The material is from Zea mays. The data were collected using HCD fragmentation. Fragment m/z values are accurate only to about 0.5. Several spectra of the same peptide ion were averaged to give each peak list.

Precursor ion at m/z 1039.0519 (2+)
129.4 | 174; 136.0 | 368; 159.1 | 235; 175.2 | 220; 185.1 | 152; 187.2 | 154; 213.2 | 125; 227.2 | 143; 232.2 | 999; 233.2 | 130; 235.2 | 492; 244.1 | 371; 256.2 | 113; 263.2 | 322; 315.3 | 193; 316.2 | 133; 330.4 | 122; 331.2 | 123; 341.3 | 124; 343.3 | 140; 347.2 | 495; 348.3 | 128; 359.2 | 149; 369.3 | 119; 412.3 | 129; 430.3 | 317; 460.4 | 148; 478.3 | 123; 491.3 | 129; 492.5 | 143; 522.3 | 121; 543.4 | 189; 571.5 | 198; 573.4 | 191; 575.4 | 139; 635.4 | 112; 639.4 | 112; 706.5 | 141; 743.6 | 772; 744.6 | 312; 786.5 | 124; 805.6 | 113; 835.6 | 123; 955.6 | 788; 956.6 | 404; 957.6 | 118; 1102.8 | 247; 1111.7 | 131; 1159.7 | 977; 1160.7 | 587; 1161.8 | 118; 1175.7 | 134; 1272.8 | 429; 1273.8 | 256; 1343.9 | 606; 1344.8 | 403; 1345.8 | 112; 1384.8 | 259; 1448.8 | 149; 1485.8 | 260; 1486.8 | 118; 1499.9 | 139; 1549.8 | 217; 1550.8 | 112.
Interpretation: YVLDSGVALGFPDGLLIN(deam)GR
ID confidence: 99%
Mods: deamidation on N18
Molecular formula: C95H149N23O29
Calculated monoisotopic mass: 2076.0892 Da
Matched intensity: 58%
Cleavages seen: 15 of 19
Matched peaks:
- 175.2: y1 +R
- 232.2: y2 +G
- 347.2: y3 +N(deam)
- 460.4: y4 +I
- 573.4: y5 +L
- 743.6: y7 +GL
- 955.6: y9 +PD
- 1102.8: y10 +F
- 1159.7: y11 +G
- 1272.8: y12 +L
- 1343.9: y13 +A
- 1499.9: y15 +GV
- 263.2: b2 +YV
- 491.3: b4 +LD
- 635.4: b6 +SG
- 805.6: b8 +VA
- 235.2: a2
- 706.5: a7
- 744.6: y7 iso1
- 956.6: y9 iso1
- 1160.7: y11 iso1
- 1273.8: y12 iso1
- 1344.8: y13 iso1